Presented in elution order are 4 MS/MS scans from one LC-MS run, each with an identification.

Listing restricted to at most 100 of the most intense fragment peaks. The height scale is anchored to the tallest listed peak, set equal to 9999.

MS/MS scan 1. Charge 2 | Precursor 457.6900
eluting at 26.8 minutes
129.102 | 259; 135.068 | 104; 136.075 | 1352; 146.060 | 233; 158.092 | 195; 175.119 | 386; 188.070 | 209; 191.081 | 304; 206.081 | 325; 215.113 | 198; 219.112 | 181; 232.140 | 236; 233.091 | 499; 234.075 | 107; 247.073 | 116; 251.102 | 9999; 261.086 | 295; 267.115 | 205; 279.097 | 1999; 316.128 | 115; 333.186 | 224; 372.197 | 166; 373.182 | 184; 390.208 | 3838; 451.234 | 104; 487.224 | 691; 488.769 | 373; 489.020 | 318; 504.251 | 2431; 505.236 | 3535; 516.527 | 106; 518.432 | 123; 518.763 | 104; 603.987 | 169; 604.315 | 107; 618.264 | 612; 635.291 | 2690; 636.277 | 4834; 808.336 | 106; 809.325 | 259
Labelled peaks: 175.119 y1; 232.140 y2; 333.186 y3; 390.208 y4; 505.236 y5; 636.277 y6; 279.097 b2; 158.092 y1-NH3; 215.113 y2-NH3; 372.197 y4-H2O; 373.182 y4-NH3; 487.224 y5-H2O; 618.264 y6-H2O; 261.086 b2-H2O; 251.102 a2; 247.073 internal MN[+0.9840]; 136.075 immonium Y
Peptide: DYMN[+0.9840]GTGR [0.90]

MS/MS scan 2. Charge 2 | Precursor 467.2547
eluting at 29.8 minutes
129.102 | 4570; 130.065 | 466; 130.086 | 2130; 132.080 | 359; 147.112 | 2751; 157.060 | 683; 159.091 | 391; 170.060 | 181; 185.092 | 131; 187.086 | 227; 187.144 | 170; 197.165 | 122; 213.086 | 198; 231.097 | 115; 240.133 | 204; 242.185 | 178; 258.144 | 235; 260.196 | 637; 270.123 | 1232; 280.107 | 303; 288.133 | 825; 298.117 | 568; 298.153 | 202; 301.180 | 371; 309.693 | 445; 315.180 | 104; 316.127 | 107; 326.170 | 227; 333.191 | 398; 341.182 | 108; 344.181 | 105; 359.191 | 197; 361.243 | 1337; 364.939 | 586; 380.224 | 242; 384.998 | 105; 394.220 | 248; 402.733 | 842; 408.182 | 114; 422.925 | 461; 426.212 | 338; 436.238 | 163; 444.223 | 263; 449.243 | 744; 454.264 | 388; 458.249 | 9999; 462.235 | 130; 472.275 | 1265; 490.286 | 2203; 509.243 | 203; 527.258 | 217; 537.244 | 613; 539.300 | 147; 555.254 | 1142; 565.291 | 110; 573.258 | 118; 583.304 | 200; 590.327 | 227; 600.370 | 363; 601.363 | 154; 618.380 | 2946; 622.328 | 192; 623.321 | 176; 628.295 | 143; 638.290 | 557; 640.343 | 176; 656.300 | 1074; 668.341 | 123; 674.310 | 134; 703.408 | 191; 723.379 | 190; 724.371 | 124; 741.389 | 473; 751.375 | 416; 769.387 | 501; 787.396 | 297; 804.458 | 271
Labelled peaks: 147.112 y1; 260.196 y2; 361.243 y3; 490.286 y4; 618.380 y5; 309.693 y5(2+); 804.458 y6; 402.733 y6(2+); 316.127 b2; 444.223 b3; 674.310 b5; 787.396 b6; 129.102 y1-H2O; 130.086 y1-NH3; 242.185 y2-H2O; 472.275 y4-H2O; 600.370 y5-H2O; 301.180 y5-NH3(2+); 394.220 y6-NH3(2+); 298.117 b2-H2O; 426.212 b3-H2O; 555.254 b4-H2O; 656.300 b5-H2O; 769.387 b6-H2O; 288.133 a2; 458.249 precursor-H2O(2+); 213.086 internal ET-H2O; 231.097 internal ET; 240.133 internal KE-H2O; 258.144 internal KE; 315.180 internal WK; 326.170 internal ETL-H2O; 341.182 internal KET-H2O; 344.181 internal ETL; 359.191 internal KET; 159.091 immonium W
Peptide: EWKETLK [0.99]

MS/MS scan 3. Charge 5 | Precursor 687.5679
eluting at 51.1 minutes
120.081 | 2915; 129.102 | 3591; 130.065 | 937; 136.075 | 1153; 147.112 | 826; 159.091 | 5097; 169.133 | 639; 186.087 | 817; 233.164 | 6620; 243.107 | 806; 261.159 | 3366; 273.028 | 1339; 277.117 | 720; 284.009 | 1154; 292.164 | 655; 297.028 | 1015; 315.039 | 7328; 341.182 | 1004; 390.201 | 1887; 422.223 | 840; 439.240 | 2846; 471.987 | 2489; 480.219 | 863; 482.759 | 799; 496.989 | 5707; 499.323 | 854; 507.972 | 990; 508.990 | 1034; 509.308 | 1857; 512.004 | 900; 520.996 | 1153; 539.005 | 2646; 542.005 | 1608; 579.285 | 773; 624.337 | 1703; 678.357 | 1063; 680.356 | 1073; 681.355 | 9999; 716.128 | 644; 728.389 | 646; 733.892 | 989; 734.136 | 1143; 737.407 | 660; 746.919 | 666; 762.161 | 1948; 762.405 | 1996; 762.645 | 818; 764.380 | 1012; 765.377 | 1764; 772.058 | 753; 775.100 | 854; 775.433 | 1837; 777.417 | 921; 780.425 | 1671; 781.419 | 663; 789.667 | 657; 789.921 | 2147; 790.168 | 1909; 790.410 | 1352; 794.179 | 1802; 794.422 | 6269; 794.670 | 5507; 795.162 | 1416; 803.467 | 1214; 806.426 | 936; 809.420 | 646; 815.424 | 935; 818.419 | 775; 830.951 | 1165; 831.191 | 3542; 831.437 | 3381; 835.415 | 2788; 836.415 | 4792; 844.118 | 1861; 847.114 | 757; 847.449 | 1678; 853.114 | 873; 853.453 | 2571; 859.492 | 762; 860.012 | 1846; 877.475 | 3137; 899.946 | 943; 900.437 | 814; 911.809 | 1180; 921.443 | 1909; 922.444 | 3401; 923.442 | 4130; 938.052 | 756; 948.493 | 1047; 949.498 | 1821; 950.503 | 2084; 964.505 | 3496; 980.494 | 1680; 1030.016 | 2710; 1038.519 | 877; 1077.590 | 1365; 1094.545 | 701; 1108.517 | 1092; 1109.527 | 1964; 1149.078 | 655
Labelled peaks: 147.112 y1; 509.308 y4; 624.337 y5; 681.355 y6; 341.182 y6(2+); 780.425 y7; 877.475 y8; 439.240 y8(2+); 964.505 y9; 482.759 y9(2+); 1077.590 y10; 775.100 y22(3+); 261.159 b2; 390.201 b3; 980.494 b8; 1030.016 b18(2+); 853.114 b23(3+); 129.102 y1-H2O; 762.405 y7-H2O; 922.444 b16-NH3(2+); 233.164 a2; 120.081 immonium F; 136.075 immonium Y; 775.433 y22(3+) 13C; 853.453 b23(3+) 13C
Peptide: LFELAKDYMNGTGRYTVVKGIISPVGDAYKK [0.90]

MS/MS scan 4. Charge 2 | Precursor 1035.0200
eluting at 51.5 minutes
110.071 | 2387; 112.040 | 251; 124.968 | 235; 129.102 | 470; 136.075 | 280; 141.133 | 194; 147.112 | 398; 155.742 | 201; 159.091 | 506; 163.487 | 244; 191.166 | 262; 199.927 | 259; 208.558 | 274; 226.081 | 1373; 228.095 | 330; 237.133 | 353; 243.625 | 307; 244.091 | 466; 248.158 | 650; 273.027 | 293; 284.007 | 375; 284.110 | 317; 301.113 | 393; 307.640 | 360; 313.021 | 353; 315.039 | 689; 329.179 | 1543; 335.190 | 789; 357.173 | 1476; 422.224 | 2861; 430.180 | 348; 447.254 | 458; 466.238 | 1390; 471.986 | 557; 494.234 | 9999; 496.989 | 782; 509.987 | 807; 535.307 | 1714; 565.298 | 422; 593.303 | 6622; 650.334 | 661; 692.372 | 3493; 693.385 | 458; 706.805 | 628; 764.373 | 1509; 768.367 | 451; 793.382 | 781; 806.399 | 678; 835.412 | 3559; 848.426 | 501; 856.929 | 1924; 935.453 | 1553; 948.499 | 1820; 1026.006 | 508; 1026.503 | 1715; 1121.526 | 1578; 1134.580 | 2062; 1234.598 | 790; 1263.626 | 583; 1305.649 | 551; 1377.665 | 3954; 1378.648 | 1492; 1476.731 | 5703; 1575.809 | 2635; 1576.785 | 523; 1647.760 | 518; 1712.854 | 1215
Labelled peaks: 147.112 y1; 248.158 y2; 335.190 y3; 422.224 y4; 535.307 y5; 650.334 y6; 764.373 y7; 835.412 y8; 948.499 y9; 1134.580 y10; 1263.626 y11; 1377.665 y12; 1476.731 y13; 1575.809 y14; 1712.854 y15; 856.929 y15(2+); 244.091 b2; 357.173 b3; 494.234 b4; 593.303 b5; 692.372 b6; 935.453 b8; 1121.526 b9; 1234.598 b10; 1305.649 b11; 129.102 y1-H2O; 466.238 y9-NH3(2+); 848.426 y15-NH3(2+); 226.081 b2-H2O; 329.179 a3; 1026.006 precursor-H2O(2+); 1026.503 precursor-NH3(2+); 237.133 internal HV; 301.113 internal AND; 110.071 immonium H; 159.091 immonium W
Peptide: [+42.0106]-SNIHVVNEWIANDISSTK [0.99]

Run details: Species of origin: Homo sapiens. Proteins were digested with trypsin. Fragmentation = HCD.